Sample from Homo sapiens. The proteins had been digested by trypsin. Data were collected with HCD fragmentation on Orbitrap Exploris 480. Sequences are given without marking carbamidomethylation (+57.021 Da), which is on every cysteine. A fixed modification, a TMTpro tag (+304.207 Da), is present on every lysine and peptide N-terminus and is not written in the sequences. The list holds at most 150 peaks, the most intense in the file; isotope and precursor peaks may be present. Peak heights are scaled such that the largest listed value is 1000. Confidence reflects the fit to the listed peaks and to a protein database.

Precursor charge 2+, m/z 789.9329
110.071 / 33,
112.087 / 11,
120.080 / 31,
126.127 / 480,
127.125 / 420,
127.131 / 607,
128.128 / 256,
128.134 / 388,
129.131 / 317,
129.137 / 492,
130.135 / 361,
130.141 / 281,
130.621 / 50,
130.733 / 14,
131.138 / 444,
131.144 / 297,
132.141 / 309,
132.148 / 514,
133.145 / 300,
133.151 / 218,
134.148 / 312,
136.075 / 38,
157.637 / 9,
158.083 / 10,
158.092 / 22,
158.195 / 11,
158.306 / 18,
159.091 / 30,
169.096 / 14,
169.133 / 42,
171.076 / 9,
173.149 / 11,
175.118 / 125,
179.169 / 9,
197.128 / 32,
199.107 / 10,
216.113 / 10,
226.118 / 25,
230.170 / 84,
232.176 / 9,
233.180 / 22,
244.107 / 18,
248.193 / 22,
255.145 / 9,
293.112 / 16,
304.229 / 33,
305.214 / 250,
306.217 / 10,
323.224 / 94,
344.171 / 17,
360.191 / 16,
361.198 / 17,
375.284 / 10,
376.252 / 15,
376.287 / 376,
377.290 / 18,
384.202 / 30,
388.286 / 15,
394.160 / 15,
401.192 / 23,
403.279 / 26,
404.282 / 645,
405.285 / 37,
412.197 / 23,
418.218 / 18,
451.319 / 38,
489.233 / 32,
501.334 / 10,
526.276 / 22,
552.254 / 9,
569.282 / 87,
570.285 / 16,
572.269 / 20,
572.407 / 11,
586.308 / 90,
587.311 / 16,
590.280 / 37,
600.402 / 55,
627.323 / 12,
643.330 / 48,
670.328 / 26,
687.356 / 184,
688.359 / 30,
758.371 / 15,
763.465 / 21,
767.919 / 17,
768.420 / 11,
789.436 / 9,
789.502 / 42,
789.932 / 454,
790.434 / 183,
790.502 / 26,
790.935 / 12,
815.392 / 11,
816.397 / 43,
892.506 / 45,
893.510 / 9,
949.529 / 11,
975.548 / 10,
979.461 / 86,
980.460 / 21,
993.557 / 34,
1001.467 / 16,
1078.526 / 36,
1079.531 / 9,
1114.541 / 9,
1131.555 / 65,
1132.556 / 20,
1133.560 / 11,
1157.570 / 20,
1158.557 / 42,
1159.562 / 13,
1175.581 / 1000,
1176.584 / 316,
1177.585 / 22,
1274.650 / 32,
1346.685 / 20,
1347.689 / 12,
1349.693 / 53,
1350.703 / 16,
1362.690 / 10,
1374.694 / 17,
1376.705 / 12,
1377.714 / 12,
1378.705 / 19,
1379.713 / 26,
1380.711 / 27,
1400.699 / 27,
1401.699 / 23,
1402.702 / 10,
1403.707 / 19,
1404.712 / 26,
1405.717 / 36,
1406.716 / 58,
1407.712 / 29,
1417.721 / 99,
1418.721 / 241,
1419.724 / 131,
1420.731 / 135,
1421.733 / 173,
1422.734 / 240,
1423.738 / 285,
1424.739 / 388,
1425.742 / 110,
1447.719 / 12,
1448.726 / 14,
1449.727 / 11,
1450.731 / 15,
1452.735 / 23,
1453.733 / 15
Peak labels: 175.118 y1, 361.198 y2, 418.218 y3, 586.308 y5, 687.356 y6, 816.397 y7, 979.461 y8, 1078.526 y9, 1175.581 y10, 404.282 b1, 501.334 b2, 600.402 b3, 763.465 b4, 892.506 b5, 993.557 b6, 158.092 y1-NH3, 344.171 y2-NH3, 401.192 y3-NH3, 569.282 y5-NH3, 670.328 y6-NH3, 1157.570 y10-H2O, 1158.557 y10-NH3, 975.548 b6-H2O, 376.287 a1, 572.407 a3, 789.932 prec^2+, 169.096 int. PA, 169.133 int. PV-CO, 197.128 int. PV, 199.107 int. TP, 216.113 int. GW-CO, 226.118 int. PAG, 244.107 int. GW, 293.112 int. YE, 360.191 int. PVY, 394.160 int. YET, 412.197 int. PAGW, 489.233 int. PVYE, 590.280 int. PVYET, 112.087 Imm-R-NH3, 136.075 Imm-Y, 159.091 Imm-W, 305.214 tag ion, 126.127 reporter ion, 127.125 reporter ion, 127.131 reporter ion, 128.128 reporter ion, 128.134 reporter ion, 129.131 reporter ion, 129.137 reporter ion, 130.135 reporter ion, 130.141 reporter ion, 131.138 reporter ion, 131.144 reporter ion, 132.141 reporter ion, 132.148 reporter ion, 133.145 reporter ion, 133.151 reporter ion, 134.148 reporter ion, 306.217 tag ion iso1, 377.290 a1 iso1, 405.285 b1 iso1, 570.285 y5-NH3 iso1, 587.311 y5 iso1, 688.359 y6 iso1, 790.434 prec^2+ iso1, 790.935 prec^2+ iso2, 893.510 b5 iso1, 980.460 y8 iso1, 1079.531 y9 iso1, 1159.562 y10-NH3 iso1, 1176.584 y10 iso1, 1177.585 y10 iso2
Likeliest peptide: VPVYETPAGWR
Probability correct: 99%
Calculated monoisotopic mass: 1577.8527 Da | Precursor error: -0.9 ppm | Share of listed intensity explained: 76% | Neutral mass: 1577.851 Da | Stretches of unproven order: P7-A8